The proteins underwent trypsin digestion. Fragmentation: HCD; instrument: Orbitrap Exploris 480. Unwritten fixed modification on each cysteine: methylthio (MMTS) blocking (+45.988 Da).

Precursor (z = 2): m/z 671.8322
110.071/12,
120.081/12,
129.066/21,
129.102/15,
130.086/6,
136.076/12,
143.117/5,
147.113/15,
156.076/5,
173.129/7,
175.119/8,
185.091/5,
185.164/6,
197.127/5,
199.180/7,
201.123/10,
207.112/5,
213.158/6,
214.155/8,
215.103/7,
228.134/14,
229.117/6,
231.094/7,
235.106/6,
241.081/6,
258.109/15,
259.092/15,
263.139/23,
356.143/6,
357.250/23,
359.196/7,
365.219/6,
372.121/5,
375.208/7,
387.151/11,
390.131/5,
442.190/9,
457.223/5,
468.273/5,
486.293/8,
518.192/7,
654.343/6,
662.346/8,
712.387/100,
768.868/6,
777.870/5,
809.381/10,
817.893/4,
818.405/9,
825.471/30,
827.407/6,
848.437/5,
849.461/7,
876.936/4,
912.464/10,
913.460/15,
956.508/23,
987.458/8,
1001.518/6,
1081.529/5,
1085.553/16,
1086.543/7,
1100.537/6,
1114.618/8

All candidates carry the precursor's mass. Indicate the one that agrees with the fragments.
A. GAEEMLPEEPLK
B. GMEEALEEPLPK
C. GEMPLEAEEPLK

GAEEMLPEEPLK (A).

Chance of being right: 0.99
Labelled peaks: b2 (129.066), y1-H2O (129.102), y1-NH3 (130.086), y1 (147.113), internal EE-H2O (241.081), b3 (258.109), internal EE (259.092), internal PEE (356.143), y3 (357.250), internal EEM-H2O (372.121), b4 (387.151), internal EEM (390.131), y4 (486.293), b5 (518.192), y6 (712.387), y7 (825.471), y8 (956.508), y9 (1085.553)